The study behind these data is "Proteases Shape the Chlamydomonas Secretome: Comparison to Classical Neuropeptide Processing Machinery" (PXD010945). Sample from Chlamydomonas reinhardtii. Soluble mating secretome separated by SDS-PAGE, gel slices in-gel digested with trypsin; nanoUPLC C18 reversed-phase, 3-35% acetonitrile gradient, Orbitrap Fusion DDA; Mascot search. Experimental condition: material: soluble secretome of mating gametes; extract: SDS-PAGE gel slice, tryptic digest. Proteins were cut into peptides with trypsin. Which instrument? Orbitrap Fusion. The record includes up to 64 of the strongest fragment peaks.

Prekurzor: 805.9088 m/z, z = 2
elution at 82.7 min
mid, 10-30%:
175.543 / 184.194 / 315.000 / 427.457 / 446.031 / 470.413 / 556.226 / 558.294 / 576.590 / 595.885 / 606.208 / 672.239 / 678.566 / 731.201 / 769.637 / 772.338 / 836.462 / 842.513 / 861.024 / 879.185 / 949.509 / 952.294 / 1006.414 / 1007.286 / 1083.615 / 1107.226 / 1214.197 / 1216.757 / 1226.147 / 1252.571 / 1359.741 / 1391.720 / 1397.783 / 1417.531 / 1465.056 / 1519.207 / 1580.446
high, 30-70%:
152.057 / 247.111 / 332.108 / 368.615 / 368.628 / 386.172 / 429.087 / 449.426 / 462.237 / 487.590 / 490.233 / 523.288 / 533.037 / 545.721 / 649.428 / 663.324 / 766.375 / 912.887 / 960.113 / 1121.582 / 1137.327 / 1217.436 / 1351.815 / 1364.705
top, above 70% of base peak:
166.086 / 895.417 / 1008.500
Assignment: VM[+15.9949]SGVILEGADFTGAK
Confidence: 0.90
Also possible: nothing close
Modifications: oxidation on M2
Chemical formula: C70H115N17O24S
Calculated mass: 1609.8022 Da
Error: +0.6 ppm
Backbone bonds with an ion: 6 of 15
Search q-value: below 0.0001
From protein: Uncharacterized protein (CHLRE_16g655150v5, A0A2K3CT48)
Residues: 76-91
Protein's organism: Chlamydomonas reinhardtii
Neutral mass: 1609.803 Da
Order not shown by the fragments: V1-M2, S3-V5, G9-D11, F12-K16
Marked peaks: b2 = 247.111 | a5 = 462.237 | b5 = 490.233 | y5 = 523.288 | y8 = 766.375 | y9 = 895.417 | y10 = 1008.500 | y11 = 1121.582 | y14 = 1364.705